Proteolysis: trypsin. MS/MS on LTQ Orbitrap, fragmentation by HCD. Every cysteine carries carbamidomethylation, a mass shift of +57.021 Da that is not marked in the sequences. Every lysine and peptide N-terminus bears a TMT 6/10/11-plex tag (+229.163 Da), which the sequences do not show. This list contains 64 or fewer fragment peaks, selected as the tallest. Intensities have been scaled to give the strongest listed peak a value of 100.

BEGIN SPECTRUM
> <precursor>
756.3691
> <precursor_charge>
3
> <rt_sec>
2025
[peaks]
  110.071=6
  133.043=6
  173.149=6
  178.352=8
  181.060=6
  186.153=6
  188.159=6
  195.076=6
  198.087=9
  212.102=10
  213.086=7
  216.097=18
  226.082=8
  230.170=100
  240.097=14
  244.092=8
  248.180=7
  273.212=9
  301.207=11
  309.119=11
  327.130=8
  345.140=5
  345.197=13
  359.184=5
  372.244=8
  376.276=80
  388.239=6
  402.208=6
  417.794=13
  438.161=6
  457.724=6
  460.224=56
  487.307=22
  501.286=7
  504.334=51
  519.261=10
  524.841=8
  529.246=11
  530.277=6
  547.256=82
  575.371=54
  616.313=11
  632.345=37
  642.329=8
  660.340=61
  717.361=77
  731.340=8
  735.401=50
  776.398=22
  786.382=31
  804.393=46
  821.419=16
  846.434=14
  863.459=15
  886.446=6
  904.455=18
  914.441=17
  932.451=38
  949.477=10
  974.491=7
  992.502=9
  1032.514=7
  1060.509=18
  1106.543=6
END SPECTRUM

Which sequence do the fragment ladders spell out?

The neutral mass of the precursor (m/z 756.3691, 3+) is 2266.085 Da.

Reading from the C-terminal end, the y series starts at water plus a proton (19.018):
y1 376.276: +357.258 = K(+229.16)
y2 504.334: +128.058 = Q
y3 575.371: +71.037 = A
y4 735.401: +160.030 = C(+57.02)
y5 863.459: +128.058 = Q
y6 992.502: +129.043 = E
y7 1106.543: +114.041 = N
Intact peptide (MH+) less the final y ion: 1160.55 = a gap (residues unknown)

Start at 1.007 (a proton) and follow the b series from the N-terminus:
b1 345.197: +344.190 = D with the terminal +229.16
b2 460.224: +115.027 = D
b3 547.256: +87.032 = S
b4 660.340: +113.084 = L/I
b5 717.361: +57.021 = G
b6 804.393: +87.032 = S
b7 932.451: +128.058 = Q
b8 1060.509: +128.058 = Q

From b 1060.509, y 1106.543 and the neutral mass: 101.05 = T

matched_peptide = DDSLGSQQTNEQCAQK; calculated_mass = 2266.090 Da. Caveat: nothing in these steps tells L from I.

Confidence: firm, 99%
Interpreted peaks: 230.17 = intact tag, 547.26 = b3, 376.28 = y1, 717.36 = b5, 660.34 = b4, 460.22 = b2, 575.37 = y3, 504.33 = y2, 735.40 = y4, 804.39 = b6, 932.45 = b7, 632.35 = a4, 786.38 = b6-H2O, 776.40 = a6, 487.31 = y2-NH3, 216.10 = internal SQ, 1060.51 = b8, 904.46 = a7, 914.44 = b7-H2O, 863.46 = y5, 846.43 = y5-NH3, 345.20 = b1, 529.25 = b3-H2O, 519.26 = a3, 992.50 = y6, 198.09 = internal SQ-H2O, 244.09 = internal NE, 642.33 = b4-H2O, 327.13 = internal TNE-H2O, 226.08 = internal NE-H2O, 974.49 = y6-H2O, 1032.51 = a8, 1106.54 = y7, 133.04 = C(cam) immonium, 345.14 = internal TNE